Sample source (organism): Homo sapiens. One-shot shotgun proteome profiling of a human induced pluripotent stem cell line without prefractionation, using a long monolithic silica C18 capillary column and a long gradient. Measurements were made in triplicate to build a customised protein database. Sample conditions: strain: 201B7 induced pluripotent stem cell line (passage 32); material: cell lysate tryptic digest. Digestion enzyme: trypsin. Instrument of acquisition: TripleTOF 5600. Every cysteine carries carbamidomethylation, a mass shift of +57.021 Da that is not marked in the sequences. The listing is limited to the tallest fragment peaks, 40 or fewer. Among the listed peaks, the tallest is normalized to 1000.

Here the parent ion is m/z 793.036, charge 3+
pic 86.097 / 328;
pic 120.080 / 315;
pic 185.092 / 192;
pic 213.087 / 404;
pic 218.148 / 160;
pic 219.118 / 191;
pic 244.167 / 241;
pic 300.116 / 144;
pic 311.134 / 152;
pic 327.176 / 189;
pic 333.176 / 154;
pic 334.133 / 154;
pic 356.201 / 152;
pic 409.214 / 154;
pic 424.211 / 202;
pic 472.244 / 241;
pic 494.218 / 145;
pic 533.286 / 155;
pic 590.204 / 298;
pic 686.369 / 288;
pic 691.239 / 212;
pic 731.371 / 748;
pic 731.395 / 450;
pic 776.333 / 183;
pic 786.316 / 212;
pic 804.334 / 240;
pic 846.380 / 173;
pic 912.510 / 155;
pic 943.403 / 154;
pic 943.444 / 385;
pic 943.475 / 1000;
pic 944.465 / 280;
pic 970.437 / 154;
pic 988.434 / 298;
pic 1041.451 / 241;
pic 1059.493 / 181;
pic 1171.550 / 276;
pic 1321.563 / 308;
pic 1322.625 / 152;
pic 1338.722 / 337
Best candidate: TPDFDDLLAAFDIPDPTSLDAK
Confidence in the match: 90%
Elemental formula: C107H161N23O38 | Calculated mass: 2376.1373 Da | Bond coverage: 7 of 21 | Protein match: Zinc finger protein 592 (ZNF592, Q92610) | Protein's organism: Homo sapiens | Measured neutral mass: 2376.086 Da
Annotation:
943.475  y9
731.395  y7
86.097  L/I immonium
120.080  F immonium
590.204  int PDFDD
472.244  y9(2+)
804.334  b7
786.316  b7-H2O
1059.493  b10
218.148  y2
533.286  y5
333.176  y3
970.437  b9-H2O